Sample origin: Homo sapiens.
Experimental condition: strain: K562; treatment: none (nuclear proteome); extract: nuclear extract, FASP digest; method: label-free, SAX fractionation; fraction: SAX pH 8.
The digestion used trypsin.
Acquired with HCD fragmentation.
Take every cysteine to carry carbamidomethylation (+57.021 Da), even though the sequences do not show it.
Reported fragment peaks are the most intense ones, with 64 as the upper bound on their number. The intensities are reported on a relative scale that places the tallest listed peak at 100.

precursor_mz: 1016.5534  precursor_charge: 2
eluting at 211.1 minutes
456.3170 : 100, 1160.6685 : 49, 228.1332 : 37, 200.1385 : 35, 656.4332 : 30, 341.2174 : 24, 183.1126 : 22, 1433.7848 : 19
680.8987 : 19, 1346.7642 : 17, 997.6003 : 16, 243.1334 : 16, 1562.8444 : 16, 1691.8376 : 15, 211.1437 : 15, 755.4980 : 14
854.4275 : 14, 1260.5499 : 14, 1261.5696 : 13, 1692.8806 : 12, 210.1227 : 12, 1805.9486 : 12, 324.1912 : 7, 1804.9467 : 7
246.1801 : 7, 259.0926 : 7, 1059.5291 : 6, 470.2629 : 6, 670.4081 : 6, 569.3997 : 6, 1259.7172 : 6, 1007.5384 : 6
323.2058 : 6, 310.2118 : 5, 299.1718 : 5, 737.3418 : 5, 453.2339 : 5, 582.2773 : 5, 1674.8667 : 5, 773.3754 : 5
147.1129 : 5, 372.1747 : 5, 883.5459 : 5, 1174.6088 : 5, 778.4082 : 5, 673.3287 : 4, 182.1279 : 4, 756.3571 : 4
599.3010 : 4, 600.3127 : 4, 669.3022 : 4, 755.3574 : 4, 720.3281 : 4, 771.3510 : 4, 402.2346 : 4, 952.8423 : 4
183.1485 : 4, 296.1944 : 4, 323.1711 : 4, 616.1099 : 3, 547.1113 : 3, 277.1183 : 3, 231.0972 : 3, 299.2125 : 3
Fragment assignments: 456.3170 y4, 1160.6685 y10, 228.1332 b2, 200.1385 a2, 656.4332 y6, 341.2174 b3, 1433.7848 y13, 1346.7642 y12, 997.6003 y9, 243.1334 int(IE), 1562.8444 y14, 211.1437 int(LP), 755.4980 y7, 854.4275 b8-H2O, 210.1227 b2-H2O, 1805.9486 y16 isotope, 324.1912 b3-NH3, 1804.9467 y16, 246.1801 y2, 259.0926 int(EE), 470.2629 b4, 569.3997 y5, 1259.7172 y11, 1007.5384 p-H2O++, 323.2058 b3-H2O, 310.2118 int(PLV), 453.2339 b4-NH3, 582.2773 b5-NH3, 1674.8667 y15-NH3, 773.3754 b7, 147.1129 y1, 372.1747 int(IEE), 883.5459 y8, 599.3010 b5, 669.3022 b6-NH3, 755.3574 b7-H2O, 183.1485 int(LP-CO), 231.0972 int(EE-CO)
Proposed peptide: QVIEESSVYNQVSLPLVK - 0.99
Modified residues: none
Molecular formula: C91H150N22O30
Monoisotopic mass: 2031.0888 Da
Protein: DNA cross-link repair 1A protein (DCLRE1A, Q6PJP8)
Residues: 445-462
Species: Homo sapiens
Precursor neutral mass: 2031.092 Da